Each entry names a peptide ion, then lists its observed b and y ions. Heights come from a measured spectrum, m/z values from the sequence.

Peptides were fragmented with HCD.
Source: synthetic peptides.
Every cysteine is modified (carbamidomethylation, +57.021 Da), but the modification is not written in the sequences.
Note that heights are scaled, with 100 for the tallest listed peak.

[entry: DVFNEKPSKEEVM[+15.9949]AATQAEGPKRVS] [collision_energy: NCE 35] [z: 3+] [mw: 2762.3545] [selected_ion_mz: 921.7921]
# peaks
215.1026 81 b2
322.1979 5 y6 2+
361.2194 12 y3
362.1711 36 b3
386.7192 5 y7 2+
422.2378 15 y8 2+
476.2140 25 b4
486.2671 9 y9 2+
536.7909 11 y10 2+
586.3671 20 y5
605.2566 36 b5
607.8280 9 y12 2+
643.3886 100 y6
652.3119 9 b11 2+
681.3457 11 y13 2+
733.3515 8 b6
772.4312 51 y7
843.4683 74 y8
859.9225 7 y16 2+
971.5269 38 y9
1016.0124 29 y19 2+
1072.5746 58 y10
1143.6117 27 y11
1214.6488 25 y12

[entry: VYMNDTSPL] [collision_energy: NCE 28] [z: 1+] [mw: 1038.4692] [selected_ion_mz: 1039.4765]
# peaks
229.1547 100 y2
263.1390 53 b2
316.1867 32 y3
394.1795 12 b3
508.2224 12 b4
623.2494 41 b5
724.2971 26 b6
777.3447 8 y7
811.3291 29 b7

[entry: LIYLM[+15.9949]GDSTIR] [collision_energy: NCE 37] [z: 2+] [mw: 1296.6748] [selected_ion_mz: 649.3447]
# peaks
175.1190 31 y1
227.1754 86 b2
288.2030 8 y2
389.2507 7 y3
390.2387 23 b3
398.1869 7 y7 2+
454.7289 7 y8 2+
476.2827 89 y4
503.3228 2 b4
536.2606 1 y9 2+
591.3097 11 y5
648.3311 100 y6
795.3665 62 y7
908.4506 26 y8
909.4387 9 b8
1071.5139 23 y9
1184.5980 1 y10

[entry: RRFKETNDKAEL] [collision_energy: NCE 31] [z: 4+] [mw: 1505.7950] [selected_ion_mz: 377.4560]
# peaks
132.1019 27 y1
157.1084 5 b2 2+
230.6419 2 y4 2+
230.6426 2 b3 2+
294.6901 11 b4 2+
313.2095 3 b2
349.8488 5 y9 3+
349.8492 5 b8 3+
359.2114 9 b5 2+
392.5475 4 b9 3+
398.8716 5 y10 3+
409.7352 10 b6 2+
416.2266 21 b10 3+
459.2408 6 b11 3+
460.2766 8 y4
460.2779 8 b3
466.7567 23 b7 2+
524.2695 100 y9 2+
524.2701 100 b8 2+
575.3035 4 y5
588.3176 9 b9 2+
623.8362 3 b10 2+

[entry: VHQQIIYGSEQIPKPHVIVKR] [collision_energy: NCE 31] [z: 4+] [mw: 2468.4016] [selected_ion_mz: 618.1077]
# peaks
175.1190 34 y1
237.1346 32 b2
247.1295 3 b4 2+
303.6715 9 b5 2+
307.7210 3 y5 2+
360.2136 4 b6 2+
365.1932 17 b3
376.2505 6 y6 2+
402.2823 9 y3
424.7769 55 y7 2+
470.2560 5 b8 2+
488.8244 6 y8 2+
493.2518 65 b4
510.9753 5 y13 3+
515.3664 24 y4
529.9825 7 y14 3+
537.3508 99 y9 2+
584.3369 17 y15 3+
593.8928 29 y10 2+
606.3358 100 b5
614.4348 13 y5
657.9221 14 y11 2+
719.4199 59 b6
722.4434 14 y12 2+
794.4701 70 y14 2+
848.5465 60 y7
876.0018 65 y15 2+
882.4832 12 b7
932.5438 15 y16 2+
939.5047 11 b8
1026.5367 4 b9
1073.6942 68 y9
1283.6378 4 b11